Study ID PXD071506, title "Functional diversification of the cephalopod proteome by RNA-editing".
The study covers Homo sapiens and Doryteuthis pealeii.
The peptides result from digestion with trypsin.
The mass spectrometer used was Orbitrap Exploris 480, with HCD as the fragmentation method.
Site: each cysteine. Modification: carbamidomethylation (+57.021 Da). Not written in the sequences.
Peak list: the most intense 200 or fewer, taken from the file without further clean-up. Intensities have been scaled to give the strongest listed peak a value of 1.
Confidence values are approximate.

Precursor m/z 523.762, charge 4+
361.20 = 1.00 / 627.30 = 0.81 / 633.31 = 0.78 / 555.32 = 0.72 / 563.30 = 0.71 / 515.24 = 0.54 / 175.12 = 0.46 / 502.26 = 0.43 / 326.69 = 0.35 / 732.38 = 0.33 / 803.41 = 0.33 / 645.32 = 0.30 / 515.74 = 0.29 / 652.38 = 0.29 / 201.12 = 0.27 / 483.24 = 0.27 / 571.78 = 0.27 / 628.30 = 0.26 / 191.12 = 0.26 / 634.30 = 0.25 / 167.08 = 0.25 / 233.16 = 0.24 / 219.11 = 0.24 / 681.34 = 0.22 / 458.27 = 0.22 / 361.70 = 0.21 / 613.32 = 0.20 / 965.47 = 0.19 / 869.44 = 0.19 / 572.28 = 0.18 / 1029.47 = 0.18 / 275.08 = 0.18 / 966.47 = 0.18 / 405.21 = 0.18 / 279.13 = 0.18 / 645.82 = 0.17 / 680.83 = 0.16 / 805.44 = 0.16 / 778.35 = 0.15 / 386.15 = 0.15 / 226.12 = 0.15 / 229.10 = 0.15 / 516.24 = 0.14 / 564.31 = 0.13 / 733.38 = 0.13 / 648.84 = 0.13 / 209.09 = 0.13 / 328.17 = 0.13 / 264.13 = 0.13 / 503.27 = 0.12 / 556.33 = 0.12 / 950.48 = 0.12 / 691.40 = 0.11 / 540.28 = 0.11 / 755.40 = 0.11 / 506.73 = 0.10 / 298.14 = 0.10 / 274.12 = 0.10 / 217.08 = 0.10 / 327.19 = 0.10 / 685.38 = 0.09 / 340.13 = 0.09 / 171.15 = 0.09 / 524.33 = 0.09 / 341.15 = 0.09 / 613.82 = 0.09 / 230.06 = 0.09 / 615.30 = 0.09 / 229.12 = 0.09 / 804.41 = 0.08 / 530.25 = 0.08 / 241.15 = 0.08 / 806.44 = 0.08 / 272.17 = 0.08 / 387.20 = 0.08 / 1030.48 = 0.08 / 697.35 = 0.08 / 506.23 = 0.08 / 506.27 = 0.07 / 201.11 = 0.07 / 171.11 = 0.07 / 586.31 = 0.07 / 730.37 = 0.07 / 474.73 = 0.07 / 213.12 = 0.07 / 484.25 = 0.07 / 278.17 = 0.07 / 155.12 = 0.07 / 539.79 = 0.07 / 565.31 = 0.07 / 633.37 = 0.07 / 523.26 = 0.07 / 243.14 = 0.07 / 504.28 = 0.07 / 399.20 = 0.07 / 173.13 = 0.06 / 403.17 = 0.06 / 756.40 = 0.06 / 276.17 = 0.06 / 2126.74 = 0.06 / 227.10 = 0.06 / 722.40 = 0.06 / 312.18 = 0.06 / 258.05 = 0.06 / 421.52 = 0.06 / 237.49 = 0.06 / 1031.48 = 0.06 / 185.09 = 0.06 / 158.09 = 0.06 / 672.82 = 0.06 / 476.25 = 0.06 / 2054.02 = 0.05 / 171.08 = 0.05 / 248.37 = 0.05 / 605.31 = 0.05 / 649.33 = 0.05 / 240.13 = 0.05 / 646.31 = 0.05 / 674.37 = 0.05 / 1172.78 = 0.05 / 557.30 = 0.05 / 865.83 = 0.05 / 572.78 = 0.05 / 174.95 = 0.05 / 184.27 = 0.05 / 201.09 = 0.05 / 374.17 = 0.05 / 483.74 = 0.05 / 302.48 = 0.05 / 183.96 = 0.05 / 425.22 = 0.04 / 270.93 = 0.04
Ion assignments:
- 158.09: y1-NH3
- 175.12: y1
- 276.17: b2
- 312.18: y2
- 328.17: internal PMV
- 374.17: internal FEP
- 387.20: b3-H2O
- 399.20: internal PMVA
- 403.17: internal CNK
- 405.21: b3
- 483.24: y8-CH4SO++
- 483.74: y8-CH4SO++ isotope
- 502.26: b4
- 503.27: b4 isotope
- 506.73: y8-NH3++
- 515.24: y8++
- 515.74: y8++ isotope
- 516.24: y8++ 2nd isotope
- 530.25: y4
- 539.79: y9-CH4SO++
- 563.30: y5-CH4SO
- 564.31: y5-CH4SO isotope
- 565.31: y5-CH4SO 2nd isotope
- 571.78: y9++
- 572.28: y9++ isotope
- 572.78: y9++ 2nd isotope
- 613.32: y10-CH4SO++
- 613.82: y10-CH4SO++ isotope
- 615.30: b5-H2O
- 627.30: y5
- 628.30: y5 isotope
- 633.31: b5
- 634.30: b5 isotope
- 645.32: y10++
- 645.82: y10++ isotope
- 648.84: y11-CH4SO++
- 680.83: y11++
- 681.34: y11++ isotope
- 691.40: y6-CH4SO
- 730.37: y12++
- 732.38: b6
- 733.38: b6 isotope
- 755.40: y6
- 756.40: y6 isotope
- 803.41: b7
- 804.41: b7 isotope
- 805.44: y7-CH4SO
- 806.44: y7-CH4SO isotope
- 869.44: y7
- 950.48: b8
- 965.47: y8-CH4SO
- 966.47: y8-CH4SO isotope
- 1029.47: y8
- 1030.48: y8 isotope
- 1031.48: y8 2nd isotope
Candidate peptides:
1) KFEPMVAFICNKPAM(+15.99)HR - 0.98
Molecular formula: C93H146N26O23S3 | Matched intensity: 54% | Backbone bonds with an ion: 14 of 16 | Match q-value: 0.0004 | Protein: Amyloid-beta precursor-like protein (Q06BR2) | Precursor neutral mass: 2091.019 Da